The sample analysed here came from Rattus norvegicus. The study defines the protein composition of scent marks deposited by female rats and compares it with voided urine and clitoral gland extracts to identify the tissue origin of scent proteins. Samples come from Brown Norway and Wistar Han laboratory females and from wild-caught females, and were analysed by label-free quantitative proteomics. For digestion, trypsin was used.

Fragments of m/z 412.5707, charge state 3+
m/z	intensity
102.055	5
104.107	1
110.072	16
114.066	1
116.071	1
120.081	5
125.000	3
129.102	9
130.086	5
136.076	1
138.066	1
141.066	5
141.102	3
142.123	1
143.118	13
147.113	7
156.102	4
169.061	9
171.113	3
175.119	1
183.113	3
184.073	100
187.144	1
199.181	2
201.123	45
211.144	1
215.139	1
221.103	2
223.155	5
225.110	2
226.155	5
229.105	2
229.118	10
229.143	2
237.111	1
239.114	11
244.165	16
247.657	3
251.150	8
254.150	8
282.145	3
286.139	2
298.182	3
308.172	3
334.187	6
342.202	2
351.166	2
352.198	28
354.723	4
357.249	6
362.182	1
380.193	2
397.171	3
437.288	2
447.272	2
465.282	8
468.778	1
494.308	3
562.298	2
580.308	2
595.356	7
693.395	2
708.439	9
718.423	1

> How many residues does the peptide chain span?
Number of residues: 11.

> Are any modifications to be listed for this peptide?
No, none to report.

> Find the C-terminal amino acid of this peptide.
The residue is lysine (K).

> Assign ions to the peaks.
y1 at 147.11, y2 at 244.17, y3 at 357.25, y4 at 494.31, y4^2+ at 247.66, y5 at 595.36, y5^2+ at 298.18, y6 at 708.44, y6^2+ at 354.72, y8^2+ at 468.78, y1-H2O at 129.10, y1-NH3 at 130.09, y2-H2O at 226.16, b2-H2O at 169.06, b3-H2O at 282.15, b4-H2O at 397.17, a1 at 102.06, internal GID at 286.14, internal LTH-H2O at 334.19, internal IDI at 342.20, internal LTH at 352.20, internal ILTH at 465.28, Imm-H at 110.07

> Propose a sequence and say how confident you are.
EGIDILTHLPK, 0.99

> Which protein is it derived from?
Complement C5 (C5, P08650), residues 999 to 1009; number of other genes with the same peptide: 1.

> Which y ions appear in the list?
y1, y2, y3, y4, y5, y6 and y8.